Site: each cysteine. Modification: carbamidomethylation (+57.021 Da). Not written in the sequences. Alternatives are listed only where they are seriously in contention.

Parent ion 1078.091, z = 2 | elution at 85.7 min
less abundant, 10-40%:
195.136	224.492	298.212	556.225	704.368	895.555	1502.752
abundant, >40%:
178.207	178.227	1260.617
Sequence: ALLLELK(gg)GLQEEPVEGFR
Assignment confidence: low, 60%
Alternatives: none
Precursor neutral mass: 2154.167 Da
Annotation:
b3 298.212
y6 704.368
b7 895.555
y11 1260.617
y12 1502.752

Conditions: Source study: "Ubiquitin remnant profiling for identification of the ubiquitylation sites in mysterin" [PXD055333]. The sample was sourced from Homo sapiens. Sample details: strain: HEK293T; material: cells; genotype: mysterin RING finger mutant (H4014N) overexpression; extract: K-ε-GG ubiquitin remnant peptide enrichment. Proteins were proteolysed with trypsin. Measured on Orbitrap Fusion Lumos (HCD).